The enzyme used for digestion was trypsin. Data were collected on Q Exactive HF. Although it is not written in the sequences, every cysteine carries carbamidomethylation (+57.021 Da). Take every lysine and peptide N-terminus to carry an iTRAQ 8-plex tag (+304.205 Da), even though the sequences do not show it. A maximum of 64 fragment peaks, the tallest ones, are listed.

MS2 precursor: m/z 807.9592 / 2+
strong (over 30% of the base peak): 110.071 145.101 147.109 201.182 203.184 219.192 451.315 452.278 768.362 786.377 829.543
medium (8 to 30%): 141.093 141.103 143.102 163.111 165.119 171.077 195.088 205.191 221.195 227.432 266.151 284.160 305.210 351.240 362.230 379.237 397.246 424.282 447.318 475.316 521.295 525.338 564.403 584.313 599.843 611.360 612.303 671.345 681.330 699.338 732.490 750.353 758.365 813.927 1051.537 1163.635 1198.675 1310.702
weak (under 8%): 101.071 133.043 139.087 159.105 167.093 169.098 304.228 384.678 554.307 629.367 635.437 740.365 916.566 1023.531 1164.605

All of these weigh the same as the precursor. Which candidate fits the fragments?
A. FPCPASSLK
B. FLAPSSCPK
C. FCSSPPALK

(C)
b and y ions with a match: 6 for A, 4 for B and 13 for C.

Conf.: 99%
Peaks accounted for: 451.315 (y1 +K), 564.403 (y2 +L), 635.437 (y3 +A), 732.490 (y4 +P), 829.543 (y5 +P), 916.566 (y6 +S), 1163.635 (y8 +CS), 452.278 (b1 +F), 612.303 (b2 +C), 699.338 (b3 +S), 786.377 (b4 +S), 1051.537 (b7 +PPA), 1164.605 (b8 +L), 681.330 (b3-H2O), 768.362 (b4-H2O), 424.282 (a1), 584.313 (a2), 671.345 (a3), 266.151 (PPA internal), 133.043 (imm C(cam)), 305.210 (whole tag)